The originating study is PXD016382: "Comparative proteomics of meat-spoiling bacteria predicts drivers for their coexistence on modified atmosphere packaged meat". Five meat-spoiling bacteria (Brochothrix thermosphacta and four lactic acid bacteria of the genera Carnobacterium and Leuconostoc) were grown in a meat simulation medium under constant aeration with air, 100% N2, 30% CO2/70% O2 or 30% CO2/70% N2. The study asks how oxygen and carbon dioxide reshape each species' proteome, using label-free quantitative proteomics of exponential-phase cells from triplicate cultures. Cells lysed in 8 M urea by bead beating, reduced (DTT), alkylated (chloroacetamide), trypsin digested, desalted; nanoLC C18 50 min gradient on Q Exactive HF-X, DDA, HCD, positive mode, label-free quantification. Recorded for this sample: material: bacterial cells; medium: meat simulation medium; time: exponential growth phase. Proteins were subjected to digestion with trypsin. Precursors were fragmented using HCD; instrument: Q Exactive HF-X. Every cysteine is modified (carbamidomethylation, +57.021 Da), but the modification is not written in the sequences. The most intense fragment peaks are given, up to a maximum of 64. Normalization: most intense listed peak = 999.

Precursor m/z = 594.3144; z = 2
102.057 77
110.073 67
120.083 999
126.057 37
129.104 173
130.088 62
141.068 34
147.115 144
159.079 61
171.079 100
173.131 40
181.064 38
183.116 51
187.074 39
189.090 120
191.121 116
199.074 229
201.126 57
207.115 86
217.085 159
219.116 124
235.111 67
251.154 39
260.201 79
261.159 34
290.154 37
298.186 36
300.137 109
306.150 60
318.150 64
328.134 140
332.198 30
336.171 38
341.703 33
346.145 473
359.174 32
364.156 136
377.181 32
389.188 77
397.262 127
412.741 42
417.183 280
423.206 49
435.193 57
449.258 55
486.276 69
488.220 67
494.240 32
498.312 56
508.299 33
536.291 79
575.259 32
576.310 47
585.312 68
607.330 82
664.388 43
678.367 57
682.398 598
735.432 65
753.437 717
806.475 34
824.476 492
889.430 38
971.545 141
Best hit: ESFAASPTHLK, probability 99%
Modified residues: none
Elemental formula: C53H82N14O17
Theoretical neutral mass: 1186.5982 Da
Matched intensity: 83%
Cleavages seen: 9 of 10
Taxon: Carnobacterium divergens
Neutral mass: 1186.614 Da
Stretches of unproven order: E1-S2
Identified fragments:
- 120.083: Imm-F
- 753.437: y7
- 682.398: y6
- 824.476: y8
- 346.145: b3-H2O
- 417.183: b4-H2O
- 199.074: b2-H2O
- 129.104: y1-H2O
- 217.085: b2
- 147.115: y1
- 971.545: y9
- 364.156: b3
- 397.262: y3
- 219.116: internal FA
- 189.090: a2
- 191.121: internal FA-CO
- 207.115: internal SF-CO
- 260.201: y2
- 102.057: a1
- 486.276: y9^2
- 585.312: precursor-H2O^2
- 110.073: Imm-H
- 235.111: internal SF
- 488.220: b5-H2O
- 735.432: y7-H2O
- 130.088: y1-NH3
- 159.079: internal AS
- 306.150: internal SFA
- 435.193: b4
- 498.312: y4
- 449.258: internal PTHL
- 423.206: internal SPTH
- 664.388: y6-H2O
- 412.741: y8^2
- 251.154: internal HL
- 336.171: internal PTH
- 290.154: internal FAA
- 298.186: y5^2
- 141.068: internal AS-H2O
- 341.703: y6^2
- 575.259: b6-H2O